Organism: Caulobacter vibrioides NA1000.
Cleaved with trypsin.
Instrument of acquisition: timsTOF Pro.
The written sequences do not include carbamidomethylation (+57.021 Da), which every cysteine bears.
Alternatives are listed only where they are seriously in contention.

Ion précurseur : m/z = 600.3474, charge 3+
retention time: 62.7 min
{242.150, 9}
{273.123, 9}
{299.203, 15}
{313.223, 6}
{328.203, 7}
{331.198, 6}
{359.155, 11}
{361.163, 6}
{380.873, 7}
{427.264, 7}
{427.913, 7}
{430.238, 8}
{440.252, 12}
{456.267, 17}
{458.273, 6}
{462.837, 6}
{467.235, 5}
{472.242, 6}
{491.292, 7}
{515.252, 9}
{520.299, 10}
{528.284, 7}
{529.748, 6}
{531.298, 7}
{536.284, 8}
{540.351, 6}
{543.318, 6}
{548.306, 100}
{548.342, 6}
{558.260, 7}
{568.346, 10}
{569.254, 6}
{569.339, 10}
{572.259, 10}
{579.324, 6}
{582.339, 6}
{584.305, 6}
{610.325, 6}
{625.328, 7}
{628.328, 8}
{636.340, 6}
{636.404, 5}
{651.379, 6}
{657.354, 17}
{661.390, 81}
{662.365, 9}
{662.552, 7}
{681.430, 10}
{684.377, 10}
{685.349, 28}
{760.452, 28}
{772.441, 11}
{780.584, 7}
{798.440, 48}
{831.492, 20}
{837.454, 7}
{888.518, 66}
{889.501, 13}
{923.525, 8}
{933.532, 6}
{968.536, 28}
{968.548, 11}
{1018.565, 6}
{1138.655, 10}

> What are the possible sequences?
TEGAVLGGLLGAVIGSSIGK, 98%

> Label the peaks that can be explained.
y5 = 491.292; y6 = 548.306; y7 = 661.390; y7^2 = 331.198; y8 = 760.452; y9 = 831.492; y10 = 888.518; b4 = 359.155; b7 = 628.328; b8 = 685.349; b9 = 798.440; b11 = 968.536; b13 = 1138.655; b7-H2O = 610.325; a8 = 657.354; int. LGA = 242.150

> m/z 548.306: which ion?
The ion y6 gives the peak at m/z 548.306; it corresponds to the last 6 residues (GSSIGK), charge 1+.

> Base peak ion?
m/z 548.306 is assigned as y6, that is, the last 6 residues (GSSIGK), charge 1+.